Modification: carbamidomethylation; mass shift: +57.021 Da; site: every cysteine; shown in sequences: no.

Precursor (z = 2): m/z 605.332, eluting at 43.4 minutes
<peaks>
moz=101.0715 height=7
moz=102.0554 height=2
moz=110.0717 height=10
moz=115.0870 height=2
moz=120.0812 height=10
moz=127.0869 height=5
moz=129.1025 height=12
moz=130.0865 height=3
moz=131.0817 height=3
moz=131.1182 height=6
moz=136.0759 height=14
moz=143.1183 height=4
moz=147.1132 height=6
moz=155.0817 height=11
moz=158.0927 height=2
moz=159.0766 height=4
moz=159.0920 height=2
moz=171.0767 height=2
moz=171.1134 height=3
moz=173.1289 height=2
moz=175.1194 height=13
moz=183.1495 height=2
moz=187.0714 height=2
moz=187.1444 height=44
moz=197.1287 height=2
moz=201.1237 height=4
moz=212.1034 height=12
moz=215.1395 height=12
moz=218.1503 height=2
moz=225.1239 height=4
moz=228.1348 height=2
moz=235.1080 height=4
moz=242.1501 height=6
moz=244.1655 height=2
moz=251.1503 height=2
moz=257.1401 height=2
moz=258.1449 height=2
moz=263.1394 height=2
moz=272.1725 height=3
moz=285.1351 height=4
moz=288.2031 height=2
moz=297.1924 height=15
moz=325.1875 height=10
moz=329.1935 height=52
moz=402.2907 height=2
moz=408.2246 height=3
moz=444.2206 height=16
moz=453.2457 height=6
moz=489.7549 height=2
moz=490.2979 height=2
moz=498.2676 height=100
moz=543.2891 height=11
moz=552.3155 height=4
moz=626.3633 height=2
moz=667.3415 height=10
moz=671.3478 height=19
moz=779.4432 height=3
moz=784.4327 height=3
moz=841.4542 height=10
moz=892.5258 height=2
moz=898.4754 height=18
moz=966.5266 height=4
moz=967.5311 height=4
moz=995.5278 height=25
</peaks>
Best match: TLPGGIQVN(+0.98)GPR [0.99]
Calculated mass: 1208.6513 Da; Intensity explained: 72%; Backbone bonds with an ion: 10 of 11; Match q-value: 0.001; Protein: Guanylate-binding protein 5 (Gbp5, Q8CFB4); Precursor neutral mass: 1208.649 Da; Order not shown by the fragments: T1-L2
Fragment assignments:
175.1194	y1
272.1725	y2
329.1935	y3
444.2206	y4
543.2891	y5
671.3478	y6
784.4327	y7
841.4542	y8
898.4754	y9
995.5278	y10
498.2676	y10++
215.1395	b2
158.0927	y1-NH3
489.7549	y10-NH3++
197.1287	b2-H2O
408.2246	b5-H2O
187.1444	a2
127.0869	internal-PG-CO
143.1183	internal-GI-CO
155.0817	internal-PG
171.1134	internal-GI
212.1034	internal-PGG
228.1348	internal-QV
242.1501	internal-IQ
325.1875	internal-LPGG
453.2457	internal-PGGIQ
552.3155	internal-PGGIQV
101.0715	Q immonium

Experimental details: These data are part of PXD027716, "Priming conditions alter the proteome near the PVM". Sample source (organism): Mus musculus. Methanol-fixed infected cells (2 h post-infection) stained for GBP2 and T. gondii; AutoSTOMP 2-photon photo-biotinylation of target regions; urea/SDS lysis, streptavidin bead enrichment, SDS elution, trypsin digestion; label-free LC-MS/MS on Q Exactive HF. Recorded for this sample: strain: T. gondii ME49 expressing GFP and luciferase; material: bone marrow-derived dendritic cells; treatment: Toxoplasma gondii infection; time: 2 h post-infection. Protein cleavage by trypsin. The spectra come from Q Exactive HF, and fragmentation was by HCD.